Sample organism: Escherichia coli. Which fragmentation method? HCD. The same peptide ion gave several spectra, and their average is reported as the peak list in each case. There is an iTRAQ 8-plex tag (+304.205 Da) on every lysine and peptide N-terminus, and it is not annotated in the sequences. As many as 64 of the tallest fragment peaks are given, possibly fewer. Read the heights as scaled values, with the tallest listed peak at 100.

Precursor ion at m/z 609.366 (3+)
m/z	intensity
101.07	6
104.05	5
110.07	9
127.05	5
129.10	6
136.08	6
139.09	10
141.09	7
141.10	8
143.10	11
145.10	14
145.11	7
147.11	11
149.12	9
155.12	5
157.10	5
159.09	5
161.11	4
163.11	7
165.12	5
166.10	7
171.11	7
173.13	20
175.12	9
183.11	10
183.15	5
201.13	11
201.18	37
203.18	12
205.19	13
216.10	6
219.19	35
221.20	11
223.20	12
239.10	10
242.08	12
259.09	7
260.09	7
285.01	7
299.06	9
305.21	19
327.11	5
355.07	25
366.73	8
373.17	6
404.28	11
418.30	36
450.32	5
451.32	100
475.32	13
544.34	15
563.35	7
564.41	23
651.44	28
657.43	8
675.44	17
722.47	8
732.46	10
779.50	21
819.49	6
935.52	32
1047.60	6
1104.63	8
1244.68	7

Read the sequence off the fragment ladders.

The precursor at m/z 609.366, charge 3+, has a neutral mass of 1825.076 Da.

Reading from the C-terminal end, the y series starts at water plus a proton (19.018):
y1 451.32: +432.30 = K(+304.21)
y2 564.41: +113.09 = L/I
y3 651.44: +87.03 = S
y4 722.47: +71.03 = A
y5 779.50: +57.03 = G
Gap between the last y ion and the whole peptide (MH+): 1046.58 = a stretch of undetermined residues

b ladder from the N-terminus, baseline proton = 1.007:
b1 418.30: +417.29 = L/I with the terminal +304.21
b2 475.32: +57.02 = G
b4 675.44: +200.12 = possibly L/I + S, or T + V
b5 732.46: +57.02 = G
b6 819.49: +87.03 = S
b8 1047.60: +228.11 = possibly D + L/I, or E + V, or M + P
b9 1104.63: +57.03 = G

Sequence with mass gaps: LG(200.12 Da)GS(228.11 Da)GASLK. Leu and Ile weigh the same, so both are written L.

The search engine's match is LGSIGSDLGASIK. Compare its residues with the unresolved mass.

Gap 200.12 -> SI (200.116)
Gap 228.11 -> DL (228.111)
Its calculated mass is 1825.077 Da, and the precursor gives 1825.076.

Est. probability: 0.99
Fragment ions:
451.32	y1 +K
564.41	y2 +I
651.44	y3 +S
722.47	y4 +A
779.50	y5 +G
418.30	b1 +L
475.32	b2 +G
675.44	b4 +SI
732.46	b5 +G
819.49	b6 +S
1047.60	b8 +DL
1104.63	b9 +G
544.34	b3-H2O
657.43	b4-H2O
1244.68	b11-H2O
216.10	int GAS
242.08	int GSD-H2O
260.09	int GSD
373.17	int IGSD
305.21	intact tag